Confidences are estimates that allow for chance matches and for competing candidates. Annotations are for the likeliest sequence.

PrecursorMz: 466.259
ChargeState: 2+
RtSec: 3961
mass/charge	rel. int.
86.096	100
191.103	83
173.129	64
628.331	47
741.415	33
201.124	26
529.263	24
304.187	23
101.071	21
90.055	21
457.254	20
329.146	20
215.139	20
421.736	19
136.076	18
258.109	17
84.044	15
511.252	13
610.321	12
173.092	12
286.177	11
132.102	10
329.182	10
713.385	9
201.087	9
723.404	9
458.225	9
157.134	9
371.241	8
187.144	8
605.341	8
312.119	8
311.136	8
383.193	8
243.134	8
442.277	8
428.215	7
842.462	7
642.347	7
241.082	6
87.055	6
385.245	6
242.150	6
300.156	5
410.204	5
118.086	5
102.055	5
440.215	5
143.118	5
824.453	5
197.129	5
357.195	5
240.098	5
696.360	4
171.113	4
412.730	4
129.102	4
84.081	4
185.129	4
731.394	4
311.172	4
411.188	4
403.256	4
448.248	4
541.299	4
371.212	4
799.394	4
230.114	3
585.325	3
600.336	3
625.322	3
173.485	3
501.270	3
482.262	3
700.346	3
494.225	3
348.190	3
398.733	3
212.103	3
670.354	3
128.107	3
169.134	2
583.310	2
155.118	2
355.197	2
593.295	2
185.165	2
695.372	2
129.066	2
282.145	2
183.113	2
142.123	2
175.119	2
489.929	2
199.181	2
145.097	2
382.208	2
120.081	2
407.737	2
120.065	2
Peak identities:
ion	m/z
immonium E-18	84.044
immonium L/I	86.096
y1	90.055
immonium Q	101.071
immonium E	102.055
internal AV-28	143.118
internal AV	171.113
y2-18	173.092
a2	173.129
b2-18	183.113
internal LT-28	187.144
y2	191.103
internal LT-18	197.129
internal EA	201.087
b2	201.124
internal LT	215.139
internal QE-28	230.114
internal QE-18	240.098
internal LQ	242.150
internal QE	258.109
internal EAV-18	282.145
y3-18	286.177
internal EAV	300.156
y3	304.187
internal QEA-18	311.136
b3-18	311.172
internal QEA	329.146
b3	329.182
y4-18	385.245
y4	403.256
internal QEAV	428.215
b4-18	440.215
prec-18^2+	457.254
b4	458.225
a5	501.270
b5-18	511.252
b5	529.263
y6-18	585.325
a6	600.336
b6-18	610.321
b6	628.331
y7-18	713.385
b7-18	723.404
y7	731.394
b7	741.415
b8-18	824.453
b8	842.462
Best match: SLQEAVLTA - confident
Elemental formula: C40H70N10O15
Calculated mass: 930.5022 Da
Explained intensity: 75%
Bond coverage: 7 of 8
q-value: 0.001
Source protein: Protein MON2 homolog (MON2, Q7Z3U7)
Position in protein: 1330-1338
Species: Homo sapiens
Observed mass: 930.503 Da
Stretches of unproven order: S1-L2

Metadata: The biological source of the sample is Homo sapiens. The sample: run type: fraction series; strain: SK-N-MC expressing HLA-A*02:01; material: cells; health: Ewing sarcoma; treatment: interferon gamma; dose: 100 IU/mL; time: 24 h; extract: HLA class I peptides (bb7.2 immunoprecipitation); fraction: 8. Protease treatment was omitted before the peptides were measured. The measurements used Orbitrap Fusion as the mass spectrometer and HCD for fragmentation.